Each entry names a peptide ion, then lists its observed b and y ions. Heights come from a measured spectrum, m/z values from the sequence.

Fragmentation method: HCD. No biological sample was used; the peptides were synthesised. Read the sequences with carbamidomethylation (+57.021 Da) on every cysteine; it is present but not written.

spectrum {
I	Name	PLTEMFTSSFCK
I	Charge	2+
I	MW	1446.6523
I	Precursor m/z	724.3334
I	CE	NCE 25
147.113 / 18 y(1)
211.144 / 100 b(2)
307.143 / 21 y(2)
312.192 / 35 b(3)
441.234 / 41 b(4)
454.212 / 8 y(3)
541.244 / 16 y(4)
572.275 / 20 b(5)
628.276 / 13 y(5)
719.343 / 29 b(6)
729.324 / 38 y(6)
820.391 / 8 b(7)
876.392 / 47 y(7)
1007.432 / 37 y(8)
1136.475 / 25 y(9)
1237.523 / 93 y(10)
1350.607 / 13 y(11)
}

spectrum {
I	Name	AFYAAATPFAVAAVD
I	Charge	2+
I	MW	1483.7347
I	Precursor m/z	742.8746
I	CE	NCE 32
134.045 / 8 y(1)
219.113 / 75 b(2)
233.113 / 100 y(2)
375.187 / 8 y(4)
382.176 / 85 b(3)
453.213 / 55 b(4)
524.250 / 41 b(5)
595.287 / 30 b(6)
696.335 / 34 b(7)
789.414 / 11 y(8)
793.388 / 18 b(8)
940.456 / 13 b(9)
1011.493 / 42 b(10)
1110.562 / 11 b(11)
1181.599 / 9 b(12)
}

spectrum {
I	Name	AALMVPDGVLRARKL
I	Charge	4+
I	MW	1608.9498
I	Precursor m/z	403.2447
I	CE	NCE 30
132.102 / 23 y(1)
143.081 / 9 b(2)
256.166 / 47 b(3)
260.197 / 2 y(2)
375.568 / 33 y(10)+++
378.764 / 3 y(6)++
387.206 / 8 b(4)
456.809 / 64 y(8)++
487.335 / 2 y(4)
514.322 / 48 y(9)++
562.849 / 100 y(10)++
612.383 / 19 y(11)++
677.903 / 11 y(12)++
}

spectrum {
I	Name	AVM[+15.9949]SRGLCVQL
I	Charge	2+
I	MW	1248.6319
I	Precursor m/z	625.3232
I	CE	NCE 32
132.102 / 12 y(1)
171.113 / 28 b(2)
260.160 / 33 y(2)
318.148 / 10 b(3)
359.229 / 6 y(3)
366.197 / 4 b(7)++
446.212 / 56 b(8)++
495.747 / 8 b(9)++
519.260 / 4 y(4)
559.776 / 7 b(10)++
561.281 / 14 b(5)
618.303 / 7 b(6)
731.387 / 50 b(7)
891.418 / 88 b(8)
932.498 / 18 y(8)
990.486 / 100 b(9)
1079.534 / 19 y(9)
1118.545 / 16 b(10)
}

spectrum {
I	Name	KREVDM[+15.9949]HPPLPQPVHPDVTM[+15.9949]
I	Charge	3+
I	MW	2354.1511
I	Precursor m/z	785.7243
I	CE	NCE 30
166.053 / 36 y(1)
267.101 / 36 y(2)
366.169 / 6 y(3)
456.721 / 28 b(7)++
505.248 / 28 b(8)++
553.774 / 12 b(9)++
568.774 / 7 y(10)++
610.316 / 60 b(10)++
628.341 / 58 b(5)
715.308 / 13 y(6)
722.369 / 100 y(13)++
722.872 / 70 b(12)++
775.377 / 9 b(6)
820.932 / 30 b(14)++
864.416 / 5 y(15)++
889.462 / 46 b(15)++
911.429 / 18 y(8)
912.436 / 86 b(7)
1045.036 / 5 b(18)++
1136.541 / 30 y(10)
1219.625 / 7 b(10)
1346.677 / 7 y(12)
}

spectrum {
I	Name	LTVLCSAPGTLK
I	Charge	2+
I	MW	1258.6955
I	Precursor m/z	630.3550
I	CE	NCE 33
147.113 / 32 y(1)
215.139 / 49 b(2)
260.197 / 9 y(2)
314.207 / 13 b(3)
417.213 / 13 y(8)++
473.755 / 13 y(9)++
515.319 / 78 y(5)
523.289 / 5 y(10)++
586.356 / 15 y(6)
673.388 / 40 y(7)
833.419 / 100 y(8)
946.503 / 66 y(9)
1045.571 / 27 y(10)
}